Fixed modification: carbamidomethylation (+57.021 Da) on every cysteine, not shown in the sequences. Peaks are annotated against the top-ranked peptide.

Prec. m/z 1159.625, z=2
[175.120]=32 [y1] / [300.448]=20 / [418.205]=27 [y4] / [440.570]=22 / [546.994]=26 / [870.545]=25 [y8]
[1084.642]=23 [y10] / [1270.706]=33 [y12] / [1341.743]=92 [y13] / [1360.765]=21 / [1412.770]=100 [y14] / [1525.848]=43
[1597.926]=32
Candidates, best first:
1. IYTDASAALAAADVDLLLLGADR (0.90)
PTMs: none
Monoisotopic mass: 2317.2165 Da
Explained intensity: 67%
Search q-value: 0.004
Protein's organism: Aspergillus brasiliensis
Precursor neutral mass: 2317.235 Da

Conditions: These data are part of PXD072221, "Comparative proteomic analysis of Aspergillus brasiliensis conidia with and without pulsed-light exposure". Taxon: Aspergillus brasiliensis CBS 101740. Shotgun proteomics compared Aspergillus brasiliensis conidia exposed to a high-fluence pulsed-light treatment (xenon lamp) with untreated conidia, to assess molecular alterations such as oxidative damage. Four biological replicates per condition, label-free. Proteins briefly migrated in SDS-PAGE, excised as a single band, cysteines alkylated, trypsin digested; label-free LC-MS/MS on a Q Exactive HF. Conditions of this sample: strain: CBS 101740; material: conidia; treatment: untreated control; dose: 0 J/cm2. Digested with trypsin. Data were collected on Q Exactive HF.